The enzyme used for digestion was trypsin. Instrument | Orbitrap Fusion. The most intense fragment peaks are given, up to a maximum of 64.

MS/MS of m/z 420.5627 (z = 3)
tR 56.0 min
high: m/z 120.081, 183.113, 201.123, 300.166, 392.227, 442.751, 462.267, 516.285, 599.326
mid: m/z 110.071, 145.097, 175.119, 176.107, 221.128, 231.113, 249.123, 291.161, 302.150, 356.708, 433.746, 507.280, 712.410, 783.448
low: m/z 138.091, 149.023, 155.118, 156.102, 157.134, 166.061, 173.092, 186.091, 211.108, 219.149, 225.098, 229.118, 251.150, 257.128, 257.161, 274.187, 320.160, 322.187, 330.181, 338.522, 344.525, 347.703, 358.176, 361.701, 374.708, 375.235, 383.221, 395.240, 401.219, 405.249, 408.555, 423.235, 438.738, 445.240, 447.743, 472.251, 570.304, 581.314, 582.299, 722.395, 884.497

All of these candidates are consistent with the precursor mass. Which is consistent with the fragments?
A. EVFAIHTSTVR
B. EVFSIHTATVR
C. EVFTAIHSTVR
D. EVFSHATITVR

C.

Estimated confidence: confident
Peak assignments:
ion	m/z
imm H	110.07
imm F	120.08
TA-CO internal	145.10
TA internal	173.09
y1	175.12
a2	201.12
b2-H2O	211.11
FT-CO internal	221.13
HS internal	225.10
b2	229.12
FT-H2O internal	231.11
FT internal	249.12
IH internal	251.15
y2-NH3	257.16
y2	274.19
y5-H2O++	291.16
y5++	300.17
FTA-H2O internal	302.15
FTA internal	320.16
AIH internal	322.19
y9+++	344.53
y6-H2O++	347.70
y6++	356.71
b3-H2O	358.18
y3	375.24
y7-H2O++	383.22
y7++	392.23
TAIH internal	423.24
y8-H2O++	433.75
y8++	442.75
y4-NH3	445.24
y4	462.27
y9-H2O++	507.28
y9++	516.29
y5-H2O	581.31
y5-NH3	582.30
y5	599.33
y6	712.41
y7	783.45
y8	884.50